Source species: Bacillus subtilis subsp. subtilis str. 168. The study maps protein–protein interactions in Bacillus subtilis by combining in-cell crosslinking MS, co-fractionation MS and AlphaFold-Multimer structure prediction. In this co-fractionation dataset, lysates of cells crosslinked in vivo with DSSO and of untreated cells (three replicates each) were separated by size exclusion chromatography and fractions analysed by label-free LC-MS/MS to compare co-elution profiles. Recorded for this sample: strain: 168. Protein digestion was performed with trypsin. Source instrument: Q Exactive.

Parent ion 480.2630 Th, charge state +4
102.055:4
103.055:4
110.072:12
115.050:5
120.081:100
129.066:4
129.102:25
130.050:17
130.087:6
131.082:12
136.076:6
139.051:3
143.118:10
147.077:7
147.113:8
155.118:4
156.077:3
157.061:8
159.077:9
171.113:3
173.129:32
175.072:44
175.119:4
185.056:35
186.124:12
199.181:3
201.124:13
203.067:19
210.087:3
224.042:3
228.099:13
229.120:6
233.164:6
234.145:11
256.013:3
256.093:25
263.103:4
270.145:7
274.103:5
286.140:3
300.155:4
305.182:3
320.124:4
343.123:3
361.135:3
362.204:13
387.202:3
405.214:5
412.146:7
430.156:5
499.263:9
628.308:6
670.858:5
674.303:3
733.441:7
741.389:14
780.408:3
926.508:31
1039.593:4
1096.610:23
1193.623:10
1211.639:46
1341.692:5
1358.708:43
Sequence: ATKEDEIDLAVGIM[+15.9949]LRK
How sure: weak
Peak labels:
102.055 imm. E
129.102 y1-H2O
130.087 y1-NH3
147.113 y1
674.303 b6
733.441 y6